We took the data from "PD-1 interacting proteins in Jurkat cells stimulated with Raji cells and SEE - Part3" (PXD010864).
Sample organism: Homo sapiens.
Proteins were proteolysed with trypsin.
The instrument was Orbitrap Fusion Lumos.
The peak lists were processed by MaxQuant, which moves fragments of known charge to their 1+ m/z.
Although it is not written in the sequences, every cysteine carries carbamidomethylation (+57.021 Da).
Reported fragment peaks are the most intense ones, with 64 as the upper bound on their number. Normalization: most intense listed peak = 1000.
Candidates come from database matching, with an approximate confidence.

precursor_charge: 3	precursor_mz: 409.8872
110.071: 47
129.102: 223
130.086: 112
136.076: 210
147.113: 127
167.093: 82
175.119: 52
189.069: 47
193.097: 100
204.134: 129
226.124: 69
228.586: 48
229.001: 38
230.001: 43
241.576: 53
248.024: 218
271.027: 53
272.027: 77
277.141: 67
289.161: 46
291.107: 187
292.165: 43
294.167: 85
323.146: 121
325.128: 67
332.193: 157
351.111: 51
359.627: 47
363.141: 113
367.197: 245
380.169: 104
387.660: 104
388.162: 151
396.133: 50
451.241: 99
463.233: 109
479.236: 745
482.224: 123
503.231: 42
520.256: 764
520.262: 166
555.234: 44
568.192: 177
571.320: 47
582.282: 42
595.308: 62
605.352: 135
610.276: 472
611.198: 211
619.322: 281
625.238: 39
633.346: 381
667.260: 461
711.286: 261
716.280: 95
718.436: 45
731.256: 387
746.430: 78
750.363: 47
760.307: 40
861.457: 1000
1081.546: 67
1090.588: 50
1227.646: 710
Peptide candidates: {"HRPELIDYGK": 0.99}
Formula: C55H86N16O16 | Theoretical neutral mass: 1226.6408 Da | Share of listed intensity explained: 39% | Protein: Alpha-actinin-1 (ACTN1, P12814) | Organism: Homo sapiens | Order not fixed by the main ion series: P3-E4
Peak identities:
110.071: 47 = imm. H
129.102: 223 = y1-H2O
130.086: 112 = y1-NH3
136.076: 210 = imm. Y
147.113: 127 = y1
167.093: 82 = n/a
175.119: 52 = n/a
189.069: 47 = n/a
193.097: 100 = n/a
204.134: 129 = y2
226.124: 69 = n/a
228.586: 48 = n/a
229.001: 38 = n/a
230.001: 43 = n/a
241.576: 53 = n/a
248.024: 218 = n/a
271.027: 53 = n/a
272.027: 77 = n/a
277.141: 67 = b2-NH3
289.161: 46 = n/a
291.107: 187 = n/a
292.165: 43 = n/a
294.167: 85 = b2
323.146: 121 = n/a
325.128: 67 = n/a
332.193: 157 = n/a
351.111: 51 = n/a
359.627: 47 = n/a
363.141: 113 = n/a
367.197: 245 = y3
380.169: 104 = n/a
387.660: 104 = n/a
388.162: 151 = n/a
396.133: 50 = n/a
451.241: 99 = n/a
463.233: 109 = n/a
479.236: 745 = n/a
482.224: 123 = y4
503.231: 42 = b4-NH3
520.256: 764 = n/a
520.262: 166 = b4
555.234: 44 = n/a
568.192: 177 = n/a
571.320: 47 = n/a
582.282: 42 = n/a
595.308: 62 = y5
605.352: 135 = a5
610.276: 472 = n/a
611.198: 211 = n/a
619.322: 281 = n/a
625.238: 39 = n/a
633.346: 381 = b5
667.260: 461 = n/a
711.286: 261 = n/a
716.280: 95 = n/a
718.436: 45 = a6
731.256: 387 = n/a
746.430: 78 = b6
750.363: 47 = n/a
760.307: 40 = n/a
861.457: 1000 = b7
1081.546: 67 = b9
1090.588: 50 = y9
1227.646: 710 = precursor